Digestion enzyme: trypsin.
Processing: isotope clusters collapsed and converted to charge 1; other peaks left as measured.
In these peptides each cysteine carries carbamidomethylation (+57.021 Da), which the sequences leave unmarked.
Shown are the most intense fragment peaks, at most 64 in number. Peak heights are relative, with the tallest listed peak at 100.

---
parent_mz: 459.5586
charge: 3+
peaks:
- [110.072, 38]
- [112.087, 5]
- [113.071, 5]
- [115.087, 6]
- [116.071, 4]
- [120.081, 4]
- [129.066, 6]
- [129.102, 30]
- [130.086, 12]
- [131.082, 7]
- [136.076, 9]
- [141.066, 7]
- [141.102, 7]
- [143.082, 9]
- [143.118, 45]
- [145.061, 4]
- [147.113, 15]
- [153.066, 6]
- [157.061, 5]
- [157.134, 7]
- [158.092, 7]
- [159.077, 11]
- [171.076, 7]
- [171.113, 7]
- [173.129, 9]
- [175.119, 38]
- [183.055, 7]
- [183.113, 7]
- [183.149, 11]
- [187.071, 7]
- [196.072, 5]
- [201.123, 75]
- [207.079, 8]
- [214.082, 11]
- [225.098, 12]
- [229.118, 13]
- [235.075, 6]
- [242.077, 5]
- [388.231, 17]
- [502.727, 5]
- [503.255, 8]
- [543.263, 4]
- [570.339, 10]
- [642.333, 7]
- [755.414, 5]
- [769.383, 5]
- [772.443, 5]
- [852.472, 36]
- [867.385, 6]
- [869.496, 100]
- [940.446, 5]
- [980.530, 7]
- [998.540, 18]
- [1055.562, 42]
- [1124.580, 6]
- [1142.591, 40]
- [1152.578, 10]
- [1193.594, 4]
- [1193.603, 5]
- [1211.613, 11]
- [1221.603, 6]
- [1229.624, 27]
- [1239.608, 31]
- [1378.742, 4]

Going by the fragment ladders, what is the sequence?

The uncharged mass of the precursor at m/z 459.5586 (3+) is 1375.654 Da.

In the y series, reading runs from the C-terminus and begins at water plus a proton (19.018):
y1 175.119: +156.101 = R
y3 388.231: +213.112 = maybe G + R, or N + V; order not shown
y4 503.255: +115.024 = D
y6 772.443: +269.188 = maybe L/I + R; order not shown
y7 869.496: +97.053 = P
y8 998.540: +129.044 = E
y9 1055.562: +57.022 = G
y10 1142.591: +87.029 = S
y11 1229.624: +87.033 = S
What remains between the final y ion and the whole peptide (MH+)? 147.04 = M(+15.99)

So far the sequence reads M(ox)SSGEP[269.188]D[213.112]R, with masses in place of the unread parts.

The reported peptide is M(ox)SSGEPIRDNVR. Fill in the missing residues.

IR accounts for the 269.188 gap (calc. 269.185).
NV accounts for the 213.112 gap (calc. 213.111).
The whole peptide comes to 1375.651 Da, against 1375.654 measured.

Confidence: confident
Fragment assignments: 112.087 is imm. R-NH3 | 145.061 is int(SG) | 158.092 is y(1)-NH3 | 159.077 is int(GE-CO) | 171.076 is b(2)-CH4SO | 175.119 is y(1) | 187.071 is int(GE) | 207.079 is a(2) | 235.075 is b(2) | 388.231 is y(3) | 503.255 is y(4) | 642.333 is y(5)-NH3 | 755.414 is y(6)-NH3 | 772.443 is y(6) | 852.472 is y(7)-NH3 | 869.496 is y(7) | 980.530 is y(8)-H2O | 998.540 is y(8) | 1055.562 is y(9) | 1124.580 is y(10)-H2O | 1142.591 is y(10) | 1211.613 is y(11)-H2O | 1229.624 is y(11)